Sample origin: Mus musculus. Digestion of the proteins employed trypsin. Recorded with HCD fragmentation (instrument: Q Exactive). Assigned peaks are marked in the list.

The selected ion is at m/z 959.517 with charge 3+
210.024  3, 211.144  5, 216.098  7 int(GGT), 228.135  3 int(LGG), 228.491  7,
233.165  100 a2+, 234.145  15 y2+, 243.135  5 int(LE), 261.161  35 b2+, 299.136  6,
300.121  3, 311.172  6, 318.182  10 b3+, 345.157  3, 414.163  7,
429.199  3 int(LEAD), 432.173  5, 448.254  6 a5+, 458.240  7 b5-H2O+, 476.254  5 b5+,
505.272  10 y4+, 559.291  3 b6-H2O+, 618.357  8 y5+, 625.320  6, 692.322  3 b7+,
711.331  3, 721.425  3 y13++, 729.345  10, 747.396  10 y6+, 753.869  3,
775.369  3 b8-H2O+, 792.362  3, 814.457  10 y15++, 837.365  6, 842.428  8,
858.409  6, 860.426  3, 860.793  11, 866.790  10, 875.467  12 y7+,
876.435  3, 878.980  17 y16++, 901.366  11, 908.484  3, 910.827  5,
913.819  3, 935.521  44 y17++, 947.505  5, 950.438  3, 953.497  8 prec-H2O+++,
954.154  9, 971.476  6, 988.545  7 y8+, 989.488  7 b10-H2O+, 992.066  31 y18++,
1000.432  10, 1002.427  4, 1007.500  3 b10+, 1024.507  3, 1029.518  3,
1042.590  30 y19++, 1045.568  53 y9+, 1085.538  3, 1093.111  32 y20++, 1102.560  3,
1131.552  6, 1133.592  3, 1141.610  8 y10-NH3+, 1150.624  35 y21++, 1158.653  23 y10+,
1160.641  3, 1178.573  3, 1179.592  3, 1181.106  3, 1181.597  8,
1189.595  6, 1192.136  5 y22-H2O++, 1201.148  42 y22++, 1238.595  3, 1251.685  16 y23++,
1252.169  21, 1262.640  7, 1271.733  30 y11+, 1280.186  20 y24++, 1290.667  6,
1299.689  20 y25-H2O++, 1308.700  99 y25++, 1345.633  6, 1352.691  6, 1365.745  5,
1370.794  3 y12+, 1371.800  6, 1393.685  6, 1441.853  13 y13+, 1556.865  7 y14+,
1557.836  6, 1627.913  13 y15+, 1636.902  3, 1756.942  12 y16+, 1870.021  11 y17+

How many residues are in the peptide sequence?
Its length is 27 residues.

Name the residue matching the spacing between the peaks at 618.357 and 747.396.
Measured gap 129.039 versus residue mass 129.043: a match to glutamate (E).

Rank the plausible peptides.
1) FLGGTTDTTILEADAVLLGLQEIRDSK | 99%

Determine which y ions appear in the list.
y2, y4, y5, y6, y7, y8, y9, y10, y11, y12, y13, y14, y15, y16, y17, y18, y19, y20, y21, y22, y23, y24 and y25.

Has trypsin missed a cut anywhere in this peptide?
1: after R24.